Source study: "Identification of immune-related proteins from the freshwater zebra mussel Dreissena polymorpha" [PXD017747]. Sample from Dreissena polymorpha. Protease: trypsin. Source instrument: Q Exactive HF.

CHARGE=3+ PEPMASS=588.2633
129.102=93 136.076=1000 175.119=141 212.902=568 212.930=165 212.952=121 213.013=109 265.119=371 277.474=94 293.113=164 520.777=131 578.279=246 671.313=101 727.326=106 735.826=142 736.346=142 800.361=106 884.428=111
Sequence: YEEADDRGNVSHQSR [secure]
Elemental formula: C70H107N25O29
Error: +0.8 ppm
Share of listed intensity explained: 67%
Bonds covered: 7 of 14
Protein's organism: Dreissena polymorpha
Residues the ladder does not order: A4-D5, G8-S14
Peak identities: 136.08 imm Y | 175.12 y1 | 265.12 a2 | 293.11 b2 | 520.78 y9++ | 578.28 y10++ | 671.31 y12++ | 727.33 y13-NH3++ | 735.83 y13++ | 800.36 y14++ | 884.43 y8